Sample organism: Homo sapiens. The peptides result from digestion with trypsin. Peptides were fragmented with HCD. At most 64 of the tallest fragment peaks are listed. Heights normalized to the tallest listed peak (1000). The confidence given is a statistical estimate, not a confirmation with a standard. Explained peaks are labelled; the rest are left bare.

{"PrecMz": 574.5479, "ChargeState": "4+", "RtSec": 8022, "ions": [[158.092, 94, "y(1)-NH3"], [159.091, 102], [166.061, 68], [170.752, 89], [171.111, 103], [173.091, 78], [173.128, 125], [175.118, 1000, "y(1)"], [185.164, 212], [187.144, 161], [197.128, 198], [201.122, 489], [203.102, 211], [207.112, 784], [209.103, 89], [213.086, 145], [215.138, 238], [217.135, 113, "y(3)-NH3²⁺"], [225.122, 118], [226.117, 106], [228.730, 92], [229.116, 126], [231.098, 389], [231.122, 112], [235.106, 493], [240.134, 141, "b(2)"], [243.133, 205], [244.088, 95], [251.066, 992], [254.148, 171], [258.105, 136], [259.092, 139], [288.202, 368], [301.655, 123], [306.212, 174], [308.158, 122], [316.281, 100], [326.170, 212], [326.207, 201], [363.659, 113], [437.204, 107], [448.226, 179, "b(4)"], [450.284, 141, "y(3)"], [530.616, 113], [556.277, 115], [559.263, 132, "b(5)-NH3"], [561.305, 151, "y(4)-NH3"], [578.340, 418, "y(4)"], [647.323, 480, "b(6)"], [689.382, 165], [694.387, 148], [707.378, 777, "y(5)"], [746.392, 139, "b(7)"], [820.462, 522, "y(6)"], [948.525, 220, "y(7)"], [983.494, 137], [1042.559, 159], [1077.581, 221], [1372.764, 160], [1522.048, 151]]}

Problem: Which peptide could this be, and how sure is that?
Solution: [-17.0265]-QKHAQAVEELTEQLEQFKR - near certain

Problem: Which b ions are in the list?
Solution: b2, b4, b6 and b7.

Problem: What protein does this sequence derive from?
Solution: Myosin-11 (MYH11, P35749), residues 1199 to 1217.

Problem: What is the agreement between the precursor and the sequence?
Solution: From the calculated m/z, 574.5487, an error of -1.3 ppm follows.

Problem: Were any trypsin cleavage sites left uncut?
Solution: Cleavage did not occur after K2 and K18; the total is 2.